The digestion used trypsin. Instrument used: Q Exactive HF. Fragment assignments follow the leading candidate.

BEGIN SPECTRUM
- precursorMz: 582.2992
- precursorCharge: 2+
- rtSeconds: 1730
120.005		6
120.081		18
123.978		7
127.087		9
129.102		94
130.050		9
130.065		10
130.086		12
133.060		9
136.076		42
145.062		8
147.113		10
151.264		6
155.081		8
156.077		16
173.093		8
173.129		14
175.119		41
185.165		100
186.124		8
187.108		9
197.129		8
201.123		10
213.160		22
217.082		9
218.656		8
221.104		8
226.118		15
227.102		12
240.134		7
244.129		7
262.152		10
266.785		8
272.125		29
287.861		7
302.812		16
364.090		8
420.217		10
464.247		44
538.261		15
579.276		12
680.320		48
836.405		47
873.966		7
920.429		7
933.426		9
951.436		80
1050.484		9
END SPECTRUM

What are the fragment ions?
internal-VT-CO at 173.129 | y1 at 175.119 | a2 at 185.165 | internal-VT at 201.123 | b2 at 213.160 | internal-TD at 217.082 | y2 at 262.152 | internal-VDG at 272.125 | y4 at 464.247 | y5 at 579.276 | y6 at 680.320 | y8 at 836.405 | y9-H2O at 933.426 | y9 at 951.436

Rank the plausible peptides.
LVDGVTDTTSR - 0.99